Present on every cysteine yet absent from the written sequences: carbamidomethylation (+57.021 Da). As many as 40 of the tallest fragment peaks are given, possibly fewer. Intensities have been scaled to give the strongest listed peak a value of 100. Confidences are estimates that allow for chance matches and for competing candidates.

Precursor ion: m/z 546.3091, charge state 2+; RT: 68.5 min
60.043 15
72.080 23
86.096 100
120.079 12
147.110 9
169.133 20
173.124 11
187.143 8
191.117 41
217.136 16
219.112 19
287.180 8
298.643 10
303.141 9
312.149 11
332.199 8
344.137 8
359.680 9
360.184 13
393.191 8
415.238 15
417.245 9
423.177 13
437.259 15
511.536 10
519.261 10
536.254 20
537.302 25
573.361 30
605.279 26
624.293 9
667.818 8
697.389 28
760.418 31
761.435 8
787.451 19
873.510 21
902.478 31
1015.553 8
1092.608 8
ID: AFLTLEELR
Estimated confidence: 0.90
Other possibilities: nothing close
Mods: none; Monoisotopic mass: 1090.6023 Da; Precursor error: +1.3 ppm; Explained intensity: 42%; Backbone bonds with an ion: 3 of 8; Measured neutral mass: 1090.604 Da
What each peak is: 86.096 [imm. L/I]; 120.079 [imm. F]; 191.117 [a2+]; 219.112 [b2+]; 332.199 [b3+]; 415.238 [b4-H2O+]; 417.245 [y3+]; 437.259 [y7++]; 537.302 [precursor-H2O++]; 760.418 [y6+]; 873.510 [y7+]

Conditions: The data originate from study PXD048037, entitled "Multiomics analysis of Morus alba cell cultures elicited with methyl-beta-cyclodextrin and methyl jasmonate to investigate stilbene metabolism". The sample under study is from Morus alba. Experimental condition: material: suspension culture cells; extract: total protein, phenol extraction, tryptic digest; time: 48 h. The enzyme used for digestion was trypsin. MS/MS on 6550 iFunnel Q-TOF LC/MS, fragmentation by CID.